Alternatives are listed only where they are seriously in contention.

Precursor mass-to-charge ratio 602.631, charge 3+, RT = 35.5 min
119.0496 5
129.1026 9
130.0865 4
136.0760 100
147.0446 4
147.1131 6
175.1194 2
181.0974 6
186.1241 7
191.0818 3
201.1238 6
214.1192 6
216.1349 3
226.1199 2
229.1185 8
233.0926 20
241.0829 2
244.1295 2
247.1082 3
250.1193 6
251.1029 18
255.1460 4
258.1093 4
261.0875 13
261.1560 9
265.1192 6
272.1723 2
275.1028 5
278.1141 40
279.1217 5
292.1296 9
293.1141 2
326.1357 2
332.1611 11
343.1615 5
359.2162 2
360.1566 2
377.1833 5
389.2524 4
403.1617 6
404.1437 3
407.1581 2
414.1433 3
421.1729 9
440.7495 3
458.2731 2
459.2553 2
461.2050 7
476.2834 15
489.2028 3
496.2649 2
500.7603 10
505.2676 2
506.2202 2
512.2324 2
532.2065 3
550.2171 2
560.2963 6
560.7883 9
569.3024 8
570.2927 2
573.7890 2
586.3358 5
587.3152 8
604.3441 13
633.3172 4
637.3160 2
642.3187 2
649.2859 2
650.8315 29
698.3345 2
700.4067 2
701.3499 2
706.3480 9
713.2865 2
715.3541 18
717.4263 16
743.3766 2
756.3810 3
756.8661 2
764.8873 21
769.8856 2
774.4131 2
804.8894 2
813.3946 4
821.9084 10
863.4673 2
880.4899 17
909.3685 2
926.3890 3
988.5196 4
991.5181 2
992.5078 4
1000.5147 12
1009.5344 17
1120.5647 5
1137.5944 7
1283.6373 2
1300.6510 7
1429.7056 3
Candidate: YNVEYQEYLQSKNK, very high, 99%
Modified residues: none
Chemical formula: C81H120N20O27
Monoisotopic mass: 1804.8632 Da
Cleavages seen: 13 of 13
Precursor neutral mass: 1804.871 Da
Order not shown by the fragments: none
Peak identities:
136.0760 → immonium Y
278.1141 → b2
650.8315 → y10^2
764.8873 → y12^2
715.3541 → y11^2
1009.5344 → y8
880.4899 → y7
717.4263 → y6
476.2834 → y4
261.0875 → b2-NH3
604.3441 → y5
821.9084 → y13^2
560.7883 → y9-NH3^2
261.1560 → y2
292.1296 → int YQ
129.1026 → y1-H2O
421.1729 → int EYQ
706.3480 → y11-H2O^2
587.3152 → y5-NH3
229.1185 → int VE
569.3024 → y9^2
186.1241 → int NV-CO
1137.5944 → y9
1300.6510 → y10
201.1238 → int VE-CO
403.1617 → int EYQ-H2O
147.1131 → y1
214.1192 → int NV
265.1192 → int EY-CO
560.2963 → y9-H2O^2
250.1193 → a2
275.1028 → int EY-H2O
343.1615 → int NVE
586.3358 → y5-H2O
1120.5647 → y9-NH3
377.1833 → b3
389.2524 → y3
813.3946 → y13-NH3^2
992.5078 → y8-NH3
130.0865 → y1-NH3
258.1093 → int QE
756.3810 → y12-NH3^2
926.3890 → b7
1429.7056 → y11
216.1349 → int SK
440.7495 → y7^2
489.2028 → b4-NH3
991.5181 → y8-H2O
909.3685 → b7-NH3
505.2676 → y8^2
360.1566 → b3-NH3
293.1141 → int EY
359.2162 → y6^2
863.4673 → y7-NH3
458.2731 → y4-H2O
550.2171 → int EYQE
459.2553 → y4-NH3
1283.6373 → y10-NH3
700.4067 → y6-NH3
642.3187 → y10-NH3^2
496.2649 → y8-H2O^2
506.2202 → b4
244.1295 → y2-NH3

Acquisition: Taxonomy: Homo sapiens. Protease used: trypsin. For these spectra the fragmentation method was HCD.